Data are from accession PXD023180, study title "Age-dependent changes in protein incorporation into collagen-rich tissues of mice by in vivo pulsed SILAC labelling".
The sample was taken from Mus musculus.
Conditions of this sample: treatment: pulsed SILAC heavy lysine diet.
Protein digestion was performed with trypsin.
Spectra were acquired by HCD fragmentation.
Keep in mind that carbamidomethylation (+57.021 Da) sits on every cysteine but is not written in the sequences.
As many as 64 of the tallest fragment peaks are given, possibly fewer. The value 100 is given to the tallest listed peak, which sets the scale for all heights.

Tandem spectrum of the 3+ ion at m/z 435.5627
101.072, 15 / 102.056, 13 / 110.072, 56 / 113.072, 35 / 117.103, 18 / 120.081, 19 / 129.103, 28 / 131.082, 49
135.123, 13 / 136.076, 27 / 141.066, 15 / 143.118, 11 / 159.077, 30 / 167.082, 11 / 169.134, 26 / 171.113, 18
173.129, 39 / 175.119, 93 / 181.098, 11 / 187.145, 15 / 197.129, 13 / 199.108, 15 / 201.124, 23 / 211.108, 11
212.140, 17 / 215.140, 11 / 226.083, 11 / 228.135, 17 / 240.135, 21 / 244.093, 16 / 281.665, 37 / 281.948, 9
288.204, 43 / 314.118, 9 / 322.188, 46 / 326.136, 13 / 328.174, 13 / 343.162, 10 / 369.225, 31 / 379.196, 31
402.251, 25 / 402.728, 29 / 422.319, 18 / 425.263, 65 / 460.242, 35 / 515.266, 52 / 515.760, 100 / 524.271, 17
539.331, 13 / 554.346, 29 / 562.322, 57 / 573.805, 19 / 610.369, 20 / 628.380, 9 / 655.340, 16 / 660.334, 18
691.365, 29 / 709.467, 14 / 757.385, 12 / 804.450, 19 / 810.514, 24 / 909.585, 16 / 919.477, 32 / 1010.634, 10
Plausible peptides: {"GTVQDLEHHLR": "99%"}
PTMs: none; Chemical formula: C55H89N19O18; Theoretical neutral mass: 1303.6633 Da; Error: +2.3 ppm; Bond coverage: 9 of 10; Organism: Mus musculus
Assigned peaks:
y1+	175.12
y2+	288.20
y3+	425.26
y4+	562.32
y4++	281.67
y5+	691.37
y6+	804.45
y6++	402.73
y7+	919.48
y7++	460.24
y8++	524.27
y9++	573.81
b2+	159.08
y8-H2O++	515.27
y8-NH3++	515.76
b2-H2O+	141.07
b3-H2O+	240.14
a2+	131.08
internal-TV-CO	173.13
internal-TV	201.12
internal-VQ	228.14
internal-QD	244.09
internal-VQD	343.16
imm. Q	101.07
imm. E	102.06
imm. H	110.07